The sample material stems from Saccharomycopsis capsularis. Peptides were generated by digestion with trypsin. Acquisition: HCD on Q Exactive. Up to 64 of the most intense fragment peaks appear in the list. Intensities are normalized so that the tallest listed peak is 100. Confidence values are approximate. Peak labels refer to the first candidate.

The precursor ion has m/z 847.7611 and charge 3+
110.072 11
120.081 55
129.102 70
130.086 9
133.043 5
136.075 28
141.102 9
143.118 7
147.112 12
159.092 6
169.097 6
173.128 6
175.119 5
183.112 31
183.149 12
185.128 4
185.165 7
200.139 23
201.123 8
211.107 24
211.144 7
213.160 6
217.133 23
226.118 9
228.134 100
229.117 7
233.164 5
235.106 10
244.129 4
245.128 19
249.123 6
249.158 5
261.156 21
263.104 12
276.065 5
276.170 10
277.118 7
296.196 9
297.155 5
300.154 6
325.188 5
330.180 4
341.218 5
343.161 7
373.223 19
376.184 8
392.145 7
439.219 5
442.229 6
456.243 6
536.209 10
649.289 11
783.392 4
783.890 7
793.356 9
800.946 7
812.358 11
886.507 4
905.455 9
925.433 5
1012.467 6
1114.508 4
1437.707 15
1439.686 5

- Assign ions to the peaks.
  y1 147.11 | y2 261.16 | y3 376.18 | y4 536.21 | y5 649.29 | y6 812.36 | y7 925.43 | y8 1012.47 | y12 1437.71 | y13++ 783.39 | y15++ 905.46 | b2 228.13 | b3 341.22 | b4 456.24 | y1-H2O 129.10 | y1-NH3 130.09 | y2-NH3 244.13 | b2-NH3 211.11 | b4-NH3 439.22 | a2 200.14 | internal SL-CO 173.13 | internal SL-H2O 183.11 | internal PI-CO 183.15 | internal SL 201.12 | internal PI 211.14 | internal PF-CO 217.13 | internal ID 229.12 | internal DF-CO 235.11 | internal PF 245.13 | internal FE-CO 249.12 | internal DF 263.10 | internal C[Carbamidomethyl]D 276.07 | internal FK 276.17 | internal FE 277.12 | internal PIN 325.19 | internal NID 343.16 | internal PFK 373.22 | internal DFE 392.15 | immonium F 120.08 | immonium C(cam) 133.04 | immonium Y 136.08 | y13++ M+1 783.89

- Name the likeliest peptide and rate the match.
  - LNIDFEPFKPINTSLYLC[Carbamidomethyl]DNK	99%

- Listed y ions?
  y1, y2, y3, y4, y5, y6, y7, y8, y12, y13 and y15.

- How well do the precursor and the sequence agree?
  Expected m/z 847.7613; deviation -0.3 ppm.

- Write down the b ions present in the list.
  b2, b3 and b4.